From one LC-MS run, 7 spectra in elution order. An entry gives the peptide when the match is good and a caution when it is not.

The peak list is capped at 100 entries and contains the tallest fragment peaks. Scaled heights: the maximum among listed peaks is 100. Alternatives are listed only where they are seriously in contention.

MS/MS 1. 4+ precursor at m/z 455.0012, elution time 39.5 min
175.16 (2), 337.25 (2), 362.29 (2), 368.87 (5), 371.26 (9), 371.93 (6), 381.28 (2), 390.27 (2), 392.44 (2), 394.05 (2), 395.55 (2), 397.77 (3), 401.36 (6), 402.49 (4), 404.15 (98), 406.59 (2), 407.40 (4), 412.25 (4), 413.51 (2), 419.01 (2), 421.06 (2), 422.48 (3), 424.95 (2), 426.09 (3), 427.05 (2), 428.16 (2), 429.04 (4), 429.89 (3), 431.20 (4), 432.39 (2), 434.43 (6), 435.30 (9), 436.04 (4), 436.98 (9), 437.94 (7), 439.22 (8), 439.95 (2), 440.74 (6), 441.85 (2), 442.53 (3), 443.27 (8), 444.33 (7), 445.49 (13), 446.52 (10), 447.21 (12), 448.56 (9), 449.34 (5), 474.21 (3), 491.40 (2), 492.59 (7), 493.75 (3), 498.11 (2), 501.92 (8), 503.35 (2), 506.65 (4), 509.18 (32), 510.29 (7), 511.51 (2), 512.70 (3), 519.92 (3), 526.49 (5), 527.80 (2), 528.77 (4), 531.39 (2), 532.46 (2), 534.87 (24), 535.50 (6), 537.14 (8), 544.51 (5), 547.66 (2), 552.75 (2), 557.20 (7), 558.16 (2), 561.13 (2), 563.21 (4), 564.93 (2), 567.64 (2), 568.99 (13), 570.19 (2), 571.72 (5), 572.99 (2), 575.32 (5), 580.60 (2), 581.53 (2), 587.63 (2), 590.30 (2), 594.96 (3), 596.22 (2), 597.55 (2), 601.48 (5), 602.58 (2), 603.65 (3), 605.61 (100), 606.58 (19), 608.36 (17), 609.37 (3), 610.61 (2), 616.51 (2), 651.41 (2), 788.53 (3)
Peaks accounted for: [(175.16, "y1+"), (428.16, "y4+"), (605.61, "y11++"), (404.15, "y11+++"), (436.98, "y12+++"), (537.14, "y16+++"), (509.18, "b6+"), (608.36, "b7+"), (568.99, "b12++"), (510.29, "b6+ isotope"), (609.37, "b7+ isotope")]
Peptide: HASAAAVPESSKPRPGVR [98%]
Modified residues: none
Taxon: Pisum sativum

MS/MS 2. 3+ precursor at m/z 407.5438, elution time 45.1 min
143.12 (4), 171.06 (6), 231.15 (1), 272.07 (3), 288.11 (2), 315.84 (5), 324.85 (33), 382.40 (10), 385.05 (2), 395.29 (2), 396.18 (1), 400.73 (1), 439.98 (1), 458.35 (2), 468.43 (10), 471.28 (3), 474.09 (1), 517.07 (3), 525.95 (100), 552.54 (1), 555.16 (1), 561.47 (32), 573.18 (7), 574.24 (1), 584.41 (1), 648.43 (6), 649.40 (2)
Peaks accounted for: [(648.43, "y5+"), (324.85, "y5++"), (382.40, "y6++"), (468.43, "y8++"), (525.95, "y9++"), (561.47, "y10++"), (171.06, "b2+"), (573.18, "b6+"), (315.84, "y5-H2O++"), (143.12, "a2+"), (574.24, "b6+ isotope"), (649.40, "y5+ isotope")]
Peptide: VADGDDPYIKK [50%]; or VADGDDPYLKK [50%]

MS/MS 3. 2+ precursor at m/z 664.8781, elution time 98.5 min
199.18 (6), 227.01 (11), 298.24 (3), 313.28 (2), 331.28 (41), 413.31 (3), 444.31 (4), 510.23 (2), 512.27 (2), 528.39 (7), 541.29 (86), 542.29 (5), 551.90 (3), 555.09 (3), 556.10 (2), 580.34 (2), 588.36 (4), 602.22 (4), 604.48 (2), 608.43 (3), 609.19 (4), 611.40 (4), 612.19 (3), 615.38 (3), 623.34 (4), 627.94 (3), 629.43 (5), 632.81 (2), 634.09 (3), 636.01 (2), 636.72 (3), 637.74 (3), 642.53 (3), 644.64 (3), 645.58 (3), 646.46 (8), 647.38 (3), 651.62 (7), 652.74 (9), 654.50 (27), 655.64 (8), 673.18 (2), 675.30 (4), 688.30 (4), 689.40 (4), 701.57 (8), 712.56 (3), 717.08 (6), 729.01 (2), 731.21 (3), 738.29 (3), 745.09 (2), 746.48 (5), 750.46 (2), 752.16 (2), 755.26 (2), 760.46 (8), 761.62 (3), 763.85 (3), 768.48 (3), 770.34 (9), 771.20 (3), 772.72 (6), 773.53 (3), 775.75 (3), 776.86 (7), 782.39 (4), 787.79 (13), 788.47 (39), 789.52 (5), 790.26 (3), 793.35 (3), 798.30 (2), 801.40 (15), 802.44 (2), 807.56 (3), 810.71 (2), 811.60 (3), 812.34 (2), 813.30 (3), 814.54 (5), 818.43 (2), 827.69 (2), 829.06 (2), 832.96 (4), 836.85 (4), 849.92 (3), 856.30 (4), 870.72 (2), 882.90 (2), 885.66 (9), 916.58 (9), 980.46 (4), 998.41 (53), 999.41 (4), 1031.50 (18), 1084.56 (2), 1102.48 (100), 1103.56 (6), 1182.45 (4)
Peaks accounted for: [(331.28, "y3+"), (444.31, "y4+"), (541.29, "y5+"), (654.50, "y6+"), (801.40, "y7+"), (916.58, "y8+"), (1031.50, "y9+"), (1102.48, "y10+"), (227.01, "b2+"), (298.24, "b3+"), (413.31, "b4+"), (528.39, "b5+"), (675.30, "b6+"), (788.47, "b7+"), (885.66, "b8+"), (998.41, "b9+"), (1084.56, "y10-H2O+"), (510.23, "b5-H2O+"), (770.34, "b7-H2O+"), (980.46, "b9-H2O+"), (199.18, "a2+"), (542.29, "y5+ isotope"), (655.64, "y6+ isotope"), (771.20, "b7-H2O+ isotope"), (789.52, "b7+ isotope"), (802.44, "y7+ isotope"), (999.41, "b9+ isotope"), (1103.56, "y10+ isotope")]
Peptide: LIADDFLPLPSK [99%]
Modified residues: none
Taxon: Pisum sativum

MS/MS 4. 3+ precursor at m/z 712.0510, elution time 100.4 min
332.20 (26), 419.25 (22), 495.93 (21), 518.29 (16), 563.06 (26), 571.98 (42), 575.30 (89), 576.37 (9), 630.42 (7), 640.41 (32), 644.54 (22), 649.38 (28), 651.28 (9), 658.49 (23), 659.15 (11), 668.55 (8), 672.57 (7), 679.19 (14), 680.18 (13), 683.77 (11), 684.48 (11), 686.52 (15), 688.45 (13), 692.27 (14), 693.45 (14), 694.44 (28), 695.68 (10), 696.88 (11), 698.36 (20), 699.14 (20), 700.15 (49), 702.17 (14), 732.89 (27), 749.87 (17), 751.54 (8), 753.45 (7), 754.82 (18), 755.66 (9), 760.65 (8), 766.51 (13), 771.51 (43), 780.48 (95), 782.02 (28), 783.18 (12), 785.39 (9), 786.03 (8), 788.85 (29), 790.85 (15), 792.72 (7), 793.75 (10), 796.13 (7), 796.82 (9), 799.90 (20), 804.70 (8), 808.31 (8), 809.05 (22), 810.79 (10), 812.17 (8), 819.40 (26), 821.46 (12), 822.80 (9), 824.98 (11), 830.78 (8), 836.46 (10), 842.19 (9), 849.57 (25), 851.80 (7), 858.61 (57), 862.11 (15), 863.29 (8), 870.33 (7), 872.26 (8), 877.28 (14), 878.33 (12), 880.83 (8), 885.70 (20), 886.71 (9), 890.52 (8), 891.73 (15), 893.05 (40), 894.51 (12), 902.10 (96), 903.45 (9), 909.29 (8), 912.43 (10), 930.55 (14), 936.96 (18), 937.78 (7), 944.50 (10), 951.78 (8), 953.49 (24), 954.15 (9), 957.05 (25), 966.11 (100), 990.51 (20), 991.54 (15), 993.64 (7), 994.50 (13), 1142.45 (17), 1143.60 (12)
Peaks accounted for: [(332.20, "y4+"), (419.25, "y5+"), (518.29, "y6+"), (575.30, "y7+"), (819.40, "y9+"), (890.52, "y10+"), (830.78, "y17++"), (953.49, "y20++"), (658.49, "b13++"), (780.48, "b15++"), (809.05, "b16++"), (858.61, "b17++"), (902.10, "b18++"), (930.55, "b19++"), (966.11, "b20++"), (771.51, "b15-H2O++"), (893.05, "b18-H2O++"), (576.37, "y7+ isotope")]
Peptide: EVTGSFRPGVLTALMGVSGAGK [99%]
Modified residues: none
Taxon: Pisum sativum

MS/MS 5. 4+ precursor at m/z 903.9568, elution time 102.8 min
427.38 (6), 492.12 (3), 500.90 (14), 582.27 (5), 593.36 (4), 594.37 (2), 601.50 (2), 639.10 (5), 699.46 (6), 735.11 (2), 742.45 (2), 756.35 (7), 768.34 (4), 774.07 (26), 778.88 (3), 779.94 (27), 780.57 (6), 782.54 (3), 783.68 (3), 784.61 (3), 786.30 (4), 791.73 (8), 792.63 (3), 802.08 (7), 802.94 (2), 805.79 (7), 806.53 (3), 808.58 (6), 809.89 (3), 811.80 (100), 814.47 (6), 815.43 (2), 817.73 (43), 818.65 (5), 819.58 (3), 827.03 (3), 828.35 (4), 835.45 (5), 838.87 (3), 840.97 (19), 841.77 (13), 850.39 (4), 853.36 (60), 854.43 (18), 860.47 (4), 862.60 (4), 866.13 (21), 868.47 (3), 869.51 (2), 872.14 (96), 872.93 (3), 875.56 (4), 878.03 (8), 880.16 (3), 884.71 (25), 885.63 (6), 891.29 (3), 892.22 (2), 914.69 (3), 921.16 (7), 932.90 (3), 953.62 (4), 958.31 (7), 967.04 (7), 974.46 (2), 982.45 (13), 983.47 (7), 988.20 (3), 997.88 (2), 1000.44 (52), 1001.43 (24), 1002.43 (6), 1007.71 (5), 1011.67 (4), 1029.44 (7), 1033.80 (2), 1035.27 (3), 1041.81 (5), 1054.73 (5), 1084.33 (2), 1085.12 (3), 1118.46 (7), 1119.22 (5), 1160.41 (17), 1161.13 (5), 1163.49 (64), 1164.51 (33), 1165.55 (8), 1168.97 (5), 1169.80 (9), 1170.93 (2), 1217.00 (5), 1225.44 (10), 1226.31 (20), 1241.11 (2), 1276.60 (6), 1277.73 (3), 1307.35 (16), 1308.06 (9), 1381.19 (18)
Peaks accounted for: [(756.35, "y6+"), (853.36, "y7+"), (1000.44, "y8+"), (500.90, "y8++"), (1163.49, "y9+"), (1276.60, "y10+"), (982.45, "b9+"), (840.97, "b15++"), (884.71, "b16++"), (779.94, "b22+++"), (1225.44, "b23++"), (817.73, "b23+++"), (872.14, "b24+++"), (1381.19, "b25++"), (1160.41, "b22-H2O++ or b22-NH3++"), (1307.35, "b24++ or y23-H2O++"), (854.43, "y7+ isotope"), (1001.43, "y8+ isotope"), (1164.51, "y9+ isotope"), (1277.73, "y10+ isotope")]
Peptide: VVHGIDVFDPKFNIVSPGADQTIYFPYTETSR [99%]
Modified residues: none

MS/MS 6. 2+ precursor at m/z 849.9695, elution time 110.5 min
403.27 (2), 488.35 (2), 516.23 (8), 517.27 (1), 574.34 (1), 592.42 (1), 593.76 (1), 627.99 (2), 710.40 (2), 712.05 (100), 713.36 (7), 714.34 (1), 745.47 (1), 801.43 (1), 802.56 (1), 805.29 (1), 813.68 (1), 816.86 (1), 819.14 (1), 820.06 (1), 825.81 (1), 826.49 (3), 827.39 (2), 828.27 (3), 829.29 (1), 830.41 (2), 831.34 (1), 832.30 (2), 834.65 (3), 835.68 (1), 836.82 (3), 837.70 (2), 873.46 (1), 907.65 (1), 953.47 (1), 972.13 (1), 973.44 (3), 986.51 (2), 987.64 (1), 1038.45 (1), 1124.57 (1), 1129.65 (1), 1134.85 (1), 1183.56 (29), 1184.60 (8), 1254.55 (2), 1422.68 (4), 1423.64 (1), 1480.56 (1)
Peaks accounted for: [(713.36, "y6+"), (826.49, "y7+"), (973.44, "y8+"), (1183.56, "y10+"), (1254.55, "y11+"), (627.99, "y11++"), (1422.68, "y13+"), (712.05, "y13++"), (516.23, "b5+"), (873.46, "b8+"), (986.51, "b9+"), (517.27, "b5+ isotope"), (714.34, "y6+ isotope"), (827.39, "y7+ isotope"), (987.64, "b9+ isotope"), (1184.60, "y10+ isotope"), (1423.64, "y13+ isotope")]
Peptide: YIPAAPIFLPEGPWK [90%]
Modified residues: none
Taxon: Pisum sativum

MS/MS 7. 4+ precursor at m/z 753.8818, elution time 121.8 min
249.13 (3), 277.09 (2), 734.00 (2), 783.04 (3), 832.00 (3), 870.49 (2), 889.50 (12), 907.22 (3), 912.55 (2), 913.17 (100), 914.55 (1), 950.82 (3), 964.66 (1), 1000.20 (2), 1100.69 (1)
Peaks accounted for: [(907.22, "y16++"), (783.04, "y21+++"), (832.00, "y22+++"), (870.49, "y23+++"), (889.50, "y24+++"), (913.17, "y25+++"), (950.82, "y26+++"), (277.09, "b2+"), (249.13, "a2+")]
Peptide: YLAGDFFSLADLSHLAFGHYLVNQTGR [90%]
Modified residues: none
Taxon: Pisum sativum

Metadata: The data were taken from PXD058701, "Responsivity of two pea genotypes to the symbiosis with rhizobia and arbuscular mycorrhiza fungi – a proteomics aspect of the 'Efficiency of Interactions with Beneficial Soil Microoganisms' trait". Sample source (organism): Lathyrus oleraceus. Conditions of this sample: strain: k-3358 (low responsive); material: root; treatment: non-inoculated control; time: 4 weeks growth; medium: non-sterile soil. Enzymatic digestion was performed using trypsin. These are CID spectra acquired on LTQ Orbitrap. Fragments were measured at unit resolution, so match them within 0.5 m/z.